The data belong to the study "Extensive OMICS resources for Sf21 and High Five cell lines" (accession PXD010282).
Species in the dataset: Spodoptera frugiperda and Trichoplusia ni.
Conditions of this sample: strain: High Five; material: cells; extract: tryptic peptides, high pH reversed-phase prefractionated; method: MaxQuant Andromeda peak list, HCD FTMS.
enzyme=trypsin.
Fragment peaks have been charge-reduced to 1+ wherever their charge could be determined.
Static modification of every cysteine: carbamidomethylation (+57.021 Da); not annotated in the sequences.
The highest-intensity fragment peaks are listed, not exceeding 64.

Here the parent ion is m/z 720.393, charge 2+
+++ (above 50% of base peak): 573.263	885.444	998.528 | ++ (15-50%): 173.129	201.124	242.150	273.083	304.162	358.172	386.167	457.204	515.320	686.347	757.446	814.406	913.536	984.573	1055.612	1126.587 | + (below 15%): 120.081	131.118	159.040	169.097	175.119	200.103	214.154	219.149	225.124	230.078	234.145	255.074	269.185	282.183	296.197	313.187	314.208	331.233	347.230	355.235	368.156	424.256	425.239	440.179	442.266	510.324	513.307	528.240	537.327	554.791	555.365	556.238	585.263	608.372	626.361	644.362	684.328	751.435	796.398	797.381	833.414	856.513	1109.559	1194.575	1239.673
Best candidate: SLLQLAQLPGDER (confidence 99%)
Modifications: none
Chemical formula: C62H106N18O21
Calculated mass: 1438.7780 Da
Backbone bonds with an ion: 9 of 12
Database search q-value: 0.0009
Protein: Translocation protein SEC63 homolog (LOC113495460, A0A7E5VNY1)
Species: Trichoplusia ni
Precursor neutral mass: 1438.771 Da
Matched peaks: a2 = 173.13, y1 = 175.12, internal AQ = 200.10, b2 = 201.12, internal LQ-CO = 214.15, internal LQ = 242.15, b3-H2O = 296.20, y2 = 304.16, internal QLA = 313.19, b3 = 314.21, internal LLQ = 355.24, b4-H2O = 424.26, b4-NH3 = 425.24, b4 = 442.27, y10-H2O++ = 554.79, y5-NH3 = 556.24, y5 = 573.26, b6-H2O = 608.37, y6 = 686.35, y7-H2O = 796.40, y7-NH3 = 797.38, y7 = 814.41, y8 = 885.44, y9 = 998.53, y10-NH3 = 1109.56, y10 = 1126.59, y11 = 1239.67